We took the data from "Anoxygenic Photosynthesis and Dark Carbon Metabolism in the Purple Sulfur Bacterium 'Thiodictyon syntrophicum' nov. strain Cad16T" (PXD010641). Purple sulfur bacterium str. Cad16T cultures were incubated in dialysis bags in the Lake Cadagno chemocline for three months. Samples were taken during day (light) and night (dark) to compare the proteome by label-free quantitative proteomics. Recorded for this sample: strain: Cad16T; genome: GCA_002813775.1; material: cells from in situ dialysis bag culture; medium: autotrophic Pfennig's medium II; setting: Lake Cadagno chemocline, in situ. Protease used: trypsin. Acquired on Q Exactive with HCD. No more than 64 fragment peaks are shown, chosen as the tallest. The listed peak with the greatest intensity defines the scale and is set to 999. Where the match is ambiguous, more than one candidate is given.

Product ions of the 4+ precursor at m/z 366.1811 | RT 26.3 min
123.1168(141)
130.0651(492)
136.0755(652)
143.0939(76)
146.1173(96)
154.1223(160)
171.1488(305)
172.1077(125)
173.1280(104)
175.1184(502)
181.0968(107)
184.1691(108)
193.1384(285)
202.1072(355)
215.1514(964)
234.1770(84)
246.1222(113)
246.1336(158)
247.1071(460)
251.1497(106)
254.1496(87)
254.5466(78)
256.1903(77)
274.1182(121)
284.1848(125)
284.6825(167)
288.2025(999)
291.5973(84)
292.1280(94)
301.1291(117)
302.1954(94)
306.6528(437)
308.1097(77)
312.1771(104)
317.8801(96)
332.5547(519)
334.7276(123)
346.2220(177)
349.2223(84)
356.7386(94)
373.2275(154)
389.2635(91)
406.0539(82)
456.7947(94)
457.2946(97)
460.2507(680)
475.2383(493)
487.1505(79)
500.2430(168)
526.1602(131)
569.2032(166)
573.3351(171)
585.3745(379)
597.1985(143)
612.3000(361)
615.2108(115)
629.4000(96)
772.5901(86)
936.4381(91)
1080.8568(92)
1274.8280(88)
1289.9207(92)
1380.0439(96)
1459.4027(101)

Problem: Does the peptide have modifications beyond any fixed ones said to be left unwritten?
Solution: Modifications to report: none.

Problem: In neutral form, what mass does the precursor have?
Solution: 1460.695 Da, calculated as (m/z − 1.00728) × 4.

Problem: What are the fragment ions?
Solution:
175.1184,y1
312.1771,y2
475.2383,y3
612.3000,y4
306.6528,y4 2+
292.1280,b2
500.2430,y7-NH3 2+
274.1182,b2-H2O
136.0755,imm. Y

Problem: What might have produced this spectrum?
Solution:
1. QYPGQYLHYHR | confident, 99%

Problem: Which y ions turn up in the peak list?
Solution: y1, y2, y3 and y4.

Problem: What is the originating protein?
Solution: Ribulose bisphosphate carboxylase (cbbM, H9ZYN0), residues 280 to 290.

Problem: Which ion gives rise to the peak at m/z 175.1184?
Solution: Peak m/z 175.1184 -> y1: the last residue (R), charge 1+.

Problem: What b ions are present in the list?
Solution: b2.